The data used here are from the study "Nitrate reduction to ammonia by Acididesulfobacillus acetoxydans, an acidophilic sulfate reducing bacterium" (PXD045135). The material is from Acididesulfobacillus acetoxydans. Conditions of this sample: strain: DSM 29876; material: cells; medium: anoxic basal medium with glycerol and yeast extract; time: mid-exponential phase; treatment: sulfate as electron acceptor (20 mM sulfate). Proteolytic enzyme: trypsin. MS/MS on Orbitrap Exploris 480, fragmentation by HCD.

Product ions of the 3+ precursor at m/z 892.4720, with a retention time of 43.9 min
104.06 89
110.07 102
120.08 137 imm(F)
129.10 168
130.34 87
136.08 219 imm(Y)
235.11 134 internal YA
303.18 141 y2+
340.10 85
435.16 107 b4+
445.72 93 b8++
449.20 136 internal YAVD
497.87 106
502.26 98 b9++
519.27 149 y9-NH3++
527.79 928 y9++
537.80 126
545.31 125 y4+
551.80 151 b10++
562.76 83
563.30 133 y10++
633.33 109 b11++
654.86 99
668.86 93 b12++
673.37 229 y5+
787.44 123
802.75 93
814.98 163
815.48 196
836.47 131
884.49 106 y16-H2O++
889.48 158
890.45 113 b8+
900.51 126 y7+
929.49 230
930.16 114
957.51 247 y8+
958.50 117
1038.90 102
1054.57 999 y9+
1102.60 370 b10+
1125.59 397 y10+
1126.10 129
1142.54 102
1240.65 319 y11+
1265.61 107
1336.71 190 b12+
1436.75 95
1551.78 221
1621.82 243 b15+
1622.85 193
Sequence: FGDDVISRIVYAVDAPGNLQEIQR (99%)
Modifications: none | Chemical formula: C118H187N33O38 | Monoisotopic mass: 2674.3715 Da | Intensity explained: 65% | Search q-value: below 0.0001 | Source protein: 2Fe-2S ferredoxin-type iron-sulfur binding domain protein (DEACI_1302, A0A8S0WPD4) | Residues: 247-270 | Species: Acididesulfobacillus acetoxydans | Stretches of unproven order: F1-D4, V5-R8, N18-L19, E21-I22, Q23-R24